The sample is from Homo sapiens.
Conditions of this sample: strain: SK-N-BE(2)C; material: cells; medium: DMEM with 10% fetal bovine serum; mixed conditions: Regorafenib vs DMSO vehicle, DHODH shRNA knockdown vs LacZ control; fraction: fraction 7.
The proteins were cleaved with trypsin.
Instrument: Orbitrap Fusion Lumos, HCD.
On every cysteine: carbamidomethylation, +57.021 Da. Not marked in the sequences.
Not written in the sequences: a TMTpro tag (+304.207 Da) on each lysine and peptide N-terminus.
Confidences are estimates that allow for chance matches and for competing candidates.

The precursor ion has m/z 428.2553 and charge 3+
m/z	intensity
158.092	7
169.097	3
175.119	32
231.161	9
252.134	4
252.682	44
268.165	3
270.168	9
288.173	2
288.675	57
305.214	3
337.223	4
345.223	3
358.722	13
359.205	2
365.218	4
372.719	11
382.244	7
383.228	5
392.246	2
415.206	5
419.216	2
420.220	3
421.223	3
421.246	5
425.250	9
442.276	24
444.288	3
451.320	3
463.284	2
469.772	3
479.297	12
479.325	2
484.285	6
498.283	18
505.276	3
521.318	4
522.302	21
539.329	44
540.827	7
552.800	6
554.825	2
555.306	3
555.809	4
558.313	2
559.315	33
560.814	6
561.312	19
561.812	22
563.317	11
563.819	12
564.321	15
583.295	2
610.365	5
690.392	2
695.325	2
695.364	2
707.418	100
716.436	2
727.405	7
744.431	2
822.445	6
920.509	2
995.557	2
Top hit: RDPAPPGLR, 99%
Molecular formula: C50[13C]7H96N16[15N]2O15
Monoisotopic mass: 1281.7478 Da
Mass error: -2.9 ppm
Explained intensity: 65%
Bond coverage: 8 of 8
Protein match: Protein scribble homolog (SCRIB, Q14160)
Location: 1091-1099
Taxon: Homo sapiens
Neutral mass: 1281.744 Da
Residues the ladder does not order: none
Fragment assignments:
| m/z | ion |
|---|---|
| 175.119 | y1 |
| 345.223 | y3 |
| 442.276 | y4 |
| 539.329 | y5 |
| 270.168 | y5^2 |
| 610.365 | y6 |
| 707.418 | y7 |
| 822.445 | y8 |
| 231.161 | b1^2 |
| 288.675 | b2^2 |
| 744.431 | b4 |
| 372.719 | b4^2 |
| 421.246 | b5^2 |
| 469.772 | b6^2 |
| 995.557 | b7 |
| 498.283 | b7^2 |
| 554.825 | b8^2 |
| 158.092 | y1-NH3 |
| 425.250 | y4-NH3 |
| 522.302 | y5-NH3 |
| 690.392 | y7-NH3 |
| 559.315 | b2-NH3 |
| 727.405 | b4-NH3 |
| 716.436 | a4 |
| 169.097 | int PA |
| 252.134 | int PPG |
| 268.165 | int PGL |
| 365.218 | int PPGL |
| 420.220 | int PAPPG |
| 305.214 | intact tag |